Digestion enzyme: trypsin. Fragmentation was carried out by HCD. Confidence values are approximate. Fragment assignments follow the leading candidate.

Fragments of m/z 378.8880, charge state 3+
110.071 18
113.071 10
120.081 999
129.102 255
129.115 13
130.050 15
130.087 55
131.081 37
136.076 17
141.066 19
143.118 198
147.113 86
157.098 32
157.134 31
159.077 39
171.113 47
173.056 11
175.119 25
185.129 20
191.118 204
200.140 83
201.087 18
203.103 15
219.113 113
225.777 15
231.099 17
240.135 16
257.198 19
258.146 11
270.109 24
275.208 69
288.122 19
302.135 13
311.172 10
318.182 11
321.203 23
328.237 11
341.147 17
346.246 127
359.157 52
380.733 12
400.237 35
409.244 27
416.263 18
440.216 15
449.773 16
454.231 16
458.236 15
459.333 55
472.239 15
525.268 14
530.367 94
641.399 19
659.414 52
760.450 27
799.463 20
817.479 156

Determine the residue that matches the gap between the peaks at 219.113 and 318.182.
Delta = 99.069; match: valine (V) (residue mass 99.068).

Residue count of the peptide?
11 residues long.

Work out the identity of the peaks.
y1+ 147.113
y2+ 275.208
y3+ 346.246
y4+ 459.333
y5+ 530.367
y6+ 659.414
y7++ 380.733
y8+ 817.479
y8++ 409.244
b2+ 219.113
b3+ 318.182
y1-H2O+ 129.102
y1-NH3+ 130.087
y2-H2O+ 257.198
y3-H2O+ 328.237
y6-H2O+ 641.399
y6-H2O++ 321.203
y8-H2O+ 799.463
y8-H2O++ 400.237
y9-H2O++ 449.773
b5-H2O+ 458.236
a2+ 191.118
internal GT-CO 131.081
internal GT-H2O 141.066
internal AV-CO 143.118
internal VG 157.098
internal AI-CO 157.134
internal GT 159.077
internal AV 171.113
internal AI 185.129
internal AK 200.140
internal EA 201.087
internal TE-CO 203.103
internal TE 231.099
internal VGT-H2O 240.135
internal VGT 258.146
internal GTE-H2O 270.109
internal GTE 288.122
internal TEA 302.135
internal GTEA 359.157
imm. F 120.081

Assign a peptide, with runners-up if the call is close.
FAVGTEAIAKK
Match confidence: almost certain

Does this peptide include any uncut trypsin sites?
No cut occurred after K10, so the count is 1.